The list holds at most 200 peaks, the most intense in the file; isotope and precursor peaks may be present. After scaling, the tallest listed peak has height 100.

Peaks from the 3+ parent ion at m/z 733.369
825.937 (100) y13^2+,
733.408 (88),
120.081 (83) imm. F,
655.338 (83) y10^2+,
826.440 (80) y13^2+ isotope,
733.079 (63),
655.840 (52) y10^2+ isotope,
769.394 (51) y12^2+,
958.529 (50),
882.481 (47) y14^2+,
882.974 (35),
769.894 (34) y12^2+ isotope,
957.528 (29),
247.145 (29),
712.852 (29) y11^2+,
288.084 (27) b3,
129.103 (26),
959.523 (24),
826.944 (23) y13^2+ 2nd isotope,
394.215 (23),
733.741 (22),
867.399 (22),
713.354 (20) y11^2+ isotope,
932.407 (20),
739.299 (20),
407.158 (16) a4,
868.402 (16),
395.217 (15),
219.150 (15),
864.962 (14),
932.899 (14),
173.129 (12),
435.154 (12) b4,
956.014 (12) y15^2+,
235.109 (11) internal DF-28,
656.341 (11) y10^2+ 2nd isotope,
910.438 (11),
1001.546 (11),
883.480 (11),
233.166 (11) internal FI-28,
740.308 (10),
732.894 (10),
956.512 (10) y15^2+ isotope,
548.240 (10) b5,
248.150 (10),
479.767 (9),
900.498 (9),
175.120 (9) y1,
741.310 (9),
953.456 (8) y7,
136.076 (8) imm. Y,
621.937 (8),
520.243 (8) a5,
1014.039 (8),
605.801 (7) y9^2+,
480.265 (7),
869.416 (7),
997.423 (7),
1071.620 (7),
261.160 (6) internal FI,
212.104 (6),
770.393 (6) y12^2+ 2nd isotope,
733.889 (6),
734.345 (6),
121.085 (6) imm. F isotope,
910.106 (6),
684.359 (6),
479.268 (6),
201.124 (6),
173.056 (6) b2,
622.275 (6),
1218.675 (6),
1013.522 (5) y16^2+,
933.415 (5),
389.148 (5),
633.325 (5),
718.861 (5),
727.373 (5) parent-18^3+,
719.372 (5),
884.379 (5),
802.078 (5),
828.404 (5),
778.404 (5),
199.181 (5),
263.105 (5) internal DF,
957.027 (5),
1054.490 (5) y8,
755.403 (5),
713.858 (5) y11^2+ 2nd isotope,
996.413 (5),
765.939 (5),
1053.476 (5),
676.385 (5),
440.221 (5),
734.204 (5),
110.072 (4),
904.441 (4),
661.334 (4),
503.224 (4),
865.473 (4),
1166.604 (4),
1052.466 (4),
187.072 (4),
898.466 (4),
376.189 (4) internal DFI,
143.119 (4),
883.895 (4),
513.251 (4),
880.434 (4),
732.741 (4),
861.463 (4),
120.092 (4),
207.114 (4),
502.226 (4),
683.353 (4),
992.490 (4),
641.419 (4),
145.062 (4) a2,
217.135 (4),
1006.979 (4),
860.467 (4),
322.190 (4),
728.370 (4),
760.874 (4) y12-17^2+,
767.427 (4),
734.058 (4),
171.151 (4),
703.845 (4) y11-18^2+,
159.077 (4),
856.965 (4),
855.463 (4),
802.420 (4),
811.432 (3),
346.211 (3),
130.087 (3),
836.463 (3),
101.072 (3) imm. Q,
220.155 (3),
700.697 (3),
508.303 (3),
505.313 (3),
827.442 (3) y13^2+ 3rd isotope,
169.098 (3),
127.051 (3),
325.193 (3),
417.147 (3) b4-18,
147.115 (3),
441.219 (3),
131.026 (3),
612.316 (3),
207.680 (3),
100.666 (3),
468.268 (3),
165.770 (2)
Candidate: GDDFILLDVRTPEQFNYR (confident, 99%)
PTMs: none
Formula: C99H148N26O31
Matched intensity: 46%
Bonds covered: 11 of 17
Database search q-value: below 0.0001
Protein match: NADPH-dependent 2,4-dienoyl-CoA reductase, sulfur reductase (SAMN02745219_01747, A0A1M6GIJ0)
Protein positions: 474-491
Observed mass: 2197.085 Da

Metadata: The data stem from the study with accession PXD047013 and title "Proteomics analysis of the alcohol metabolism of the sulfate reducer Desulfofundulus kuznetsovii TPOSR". Organism of origin: Desulfofundulus sp. TPOSR. Sample details: strain: TPOSR (DSM 110707); genome: GCF_011393055.1; material: cells; treatment: lactate (20 mM) as electron donor; time: mid-exponential phase. Proteins were cut into peptides with trypsin. The mass spectrometer used was Orbitrap Exploris 480, with HCD as the fragmentation method.